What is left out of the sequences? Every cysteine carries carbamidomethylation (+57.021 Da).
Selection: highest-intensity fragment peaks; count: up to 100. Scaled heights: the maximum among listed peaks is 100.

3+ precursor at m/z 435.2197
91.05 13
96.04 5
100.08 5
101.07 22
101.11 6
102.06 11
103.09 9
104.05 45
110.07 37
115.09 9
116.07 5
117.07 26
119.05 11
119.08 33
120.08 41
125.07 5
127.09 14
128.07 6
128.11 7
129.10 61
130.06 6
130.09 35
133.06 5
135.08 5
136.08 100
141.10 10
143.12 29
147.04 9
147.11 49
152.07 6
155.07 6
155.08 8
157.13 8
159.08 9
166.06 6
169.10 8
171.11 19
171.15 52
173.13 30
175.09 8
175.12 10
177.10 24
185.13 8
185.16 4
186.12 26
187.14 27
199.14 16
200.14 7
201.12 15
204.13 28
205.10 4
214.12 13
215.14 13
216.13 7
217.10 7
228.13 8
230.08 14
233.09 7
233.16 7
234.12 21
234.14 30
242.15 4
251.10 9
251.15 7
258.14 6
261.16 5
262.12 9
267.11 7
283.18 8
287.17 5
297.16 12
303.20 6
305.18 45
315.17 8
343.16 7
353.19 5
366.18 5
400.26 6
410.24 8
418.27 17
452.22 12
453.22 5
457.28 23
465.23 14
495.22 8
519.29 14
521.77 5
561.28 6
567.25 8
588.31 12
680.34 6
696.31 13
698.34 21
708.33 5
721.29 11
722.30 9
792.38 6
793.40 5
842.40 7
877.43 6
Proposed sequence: NFIHENMLASK
Probability correct: 0.99
Modifications: none
Molecular formula: C57H90N16O17S
Calculated monoisotopic mass: 1302.6391 Da
Error: -1.4 ppm
Matched intensity: 32%
Bonds covered: 7 of 10
Protein match: Amidase, hydantoinase/carbamoylase family (ANACAC_02958, B0MHJ6)
Location: 145-155
Species: Anaerostipes caccae
Assigned peaks: y1 147.11, y2 234.14, y3 305.18, y4 418.27, y7 792.38, y8 2+ 465.23, y9 2+ 521.77, b2 262.12, y1-H2O 129.10, y1-NH3 130.09, y2-H2O 216.13, y3-H2O 287.17, y4-H2O 400.26, y4-NH3 2+ 201.12, a2 234.12, immonium K 101.11, immonium E 102.06, immonium M 104.05, immonium H 110.07, immonium F 120.08

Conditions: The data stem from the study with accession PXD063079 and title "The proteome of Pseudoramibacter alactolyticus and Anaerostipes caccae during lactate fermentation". Species listed for the study: Anaerostipes caccae and Pseudoramibacter alactolyticus. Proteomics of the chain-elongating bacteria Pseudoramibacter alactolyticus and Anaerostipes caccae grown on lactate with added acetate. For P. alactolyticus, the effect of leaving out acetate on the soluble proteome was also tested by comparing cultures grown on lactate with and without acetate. Sample details: material: cells; time: mid-exponential phase. The enzyme used for digestion was trypsin. Acquired on Q Exactive with HCD.